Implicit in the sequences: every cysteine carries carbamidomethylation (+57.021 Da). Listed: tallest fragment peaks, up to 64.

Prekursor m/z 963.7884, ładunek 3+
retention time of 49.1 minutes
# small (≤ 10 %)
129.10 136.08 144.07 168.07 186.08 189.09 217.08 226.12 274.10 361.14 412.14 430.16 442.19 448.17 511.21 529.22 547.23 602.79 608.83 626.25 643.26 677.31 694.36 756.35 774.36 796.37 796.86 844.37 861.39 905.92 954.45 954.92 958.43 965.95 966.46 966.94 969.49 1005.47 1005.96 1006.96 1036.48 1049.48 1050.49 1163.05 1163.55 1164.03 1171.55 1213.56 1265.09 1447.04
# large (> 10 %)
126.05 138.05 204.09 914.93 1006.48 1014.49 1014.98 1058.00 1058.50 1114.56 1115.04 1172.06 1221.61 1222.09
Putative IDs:
1. SEGSSVNLSPPLEQ[Deamidated]CVPDRGQQYQGR (prob. 0.75)
2. SEGSSVNLSPPLEQCVPDRGQ[Deamidated]QYQGR (prob. 0.05)
3. SEGSSVNLSPPLEQCVPDRGQQYQ[Deamidated]GR (prob. 0.05)
4. something else (prob. 0.15)
Measured neutral mass: 2888.343 Da
Peak labels for the first candidate: 136.08 -> immonium Y, 189.09 -> a2, 217.08 -> b2, 274.10 -> b3, 361.14 -> b4, 430.16 -> b5-H2O, 448.17 -> b5, 529.22 -> b6-H2O, 547.23 -> b6, 602.79 -> y10++, 643.26 -> b7-H2O, 756.35 -> b8-H2O, 774.36 -> b8, 796.86 -> y13++, 844.37 -> b9-NH3, 861.39 -> b9, 958.43 -> b10, 966.46 -> y16++, 1005.96 -> y17-H2O++, 1006.48 -> y17-NH3++, 1014.98 -> y17++, 1049.48 -> y18-H2O++, 1058.50 -> y18++, 1115.04 -> y19++, 1163.05 -> y20-H2O++, 1163.55 -> y20-NH3++, 1172.06 -> y20++, 1221.61 -> y21++, 1265.09 -> y22++

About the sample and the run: The sample analysed here came from Homo sapiens. Experimental condition: material: ejaculated spermatozoa. enzyme=trypsin. The experiment used HCD for fragmentation.